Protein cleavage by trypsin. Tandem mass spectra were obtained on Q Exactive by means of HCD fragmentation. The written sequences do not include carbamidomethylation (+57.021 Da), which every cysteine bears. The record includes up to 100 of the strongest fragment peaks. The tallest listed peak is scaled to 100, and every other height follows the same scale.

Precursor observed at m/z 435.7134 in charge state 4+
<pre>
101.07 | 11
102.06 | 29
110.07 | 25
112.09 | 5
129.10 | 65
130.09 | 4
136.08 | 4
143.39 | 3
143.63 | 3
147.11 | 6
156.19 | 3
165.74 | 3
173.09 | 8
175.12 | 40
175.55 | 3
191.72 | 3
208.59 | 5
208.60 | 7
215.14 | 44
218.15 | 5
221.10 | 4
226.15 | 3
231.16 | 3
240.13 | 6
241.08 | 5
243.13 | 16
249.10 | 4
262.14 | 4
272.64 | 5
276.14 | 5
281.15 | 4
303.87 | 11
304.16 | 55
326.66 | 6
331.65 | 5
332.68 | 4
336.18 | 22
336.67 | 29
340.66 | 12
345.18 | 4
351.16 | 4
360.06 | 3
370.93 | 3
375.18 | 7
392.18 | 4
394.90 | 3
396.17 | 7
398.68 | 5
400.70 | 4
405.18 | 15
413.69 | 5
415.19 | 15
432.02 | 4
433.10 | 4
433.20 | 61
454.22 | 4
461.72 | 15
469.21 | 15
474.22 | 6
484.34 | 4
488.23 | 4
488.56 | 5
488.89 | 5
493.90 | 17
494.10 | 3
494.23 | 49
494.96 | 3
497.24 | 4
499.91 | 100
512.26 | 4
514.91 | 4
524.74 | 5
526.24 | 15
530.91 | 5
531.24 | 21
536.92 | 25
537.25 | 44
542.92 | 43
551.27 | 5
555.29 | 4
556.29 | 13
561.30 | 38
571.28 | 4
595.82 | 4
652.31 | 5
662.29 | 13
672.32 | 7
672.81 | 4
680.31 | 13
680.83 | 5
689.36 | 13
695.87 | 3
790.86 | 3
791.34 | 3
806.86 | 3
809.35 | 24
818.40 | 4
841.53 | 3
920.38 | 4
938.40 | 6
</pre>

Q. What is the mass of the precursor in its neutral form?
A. Mass (neutral) 1738.824 Da, computed as (m/z − 1.00728) × 4.

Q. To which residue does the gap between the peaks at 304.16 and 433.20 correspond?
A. Gap: 129.04 | Match: glutamate (E) | Residue mass: 129.04

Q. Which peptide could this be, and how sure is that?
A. LEHRQEEEQKEER
P(correct): 0.99

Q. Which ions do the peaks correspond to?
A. 101.07 -> imm. Q, 102.06 -> imm. E, 110.07 -> imm. H, 112.09 -> imm. R-NH3, 175.12 -> y1, 215.14 -> a2, 243.13 -> b2, 272.64 -> y4-NH3++, 281.15 -> y4++, 304.16 -> y2, 332.68 -> b5++, 336.18 -> y5-H2O++, 336.67 -> y5-NH3++, 345.18 -> y5++, 351.16 -> b8+++, 375.18 -> y11++++, 400.70 -> y6-H2O++, 415.19 -> y3-H2O, 433.20 -> y3, 454.22 -> y10+++, 461.72 -> b7++, 474.22 -> y7++, 499.91 -> y11+++, 526.24 -> b8++, 542.92 -> y12+++, 551.27 -> internal EHRQ, 561.30 -> y4, 680.83 -> y10++, 689.36 -> y5, 818.40 -> y6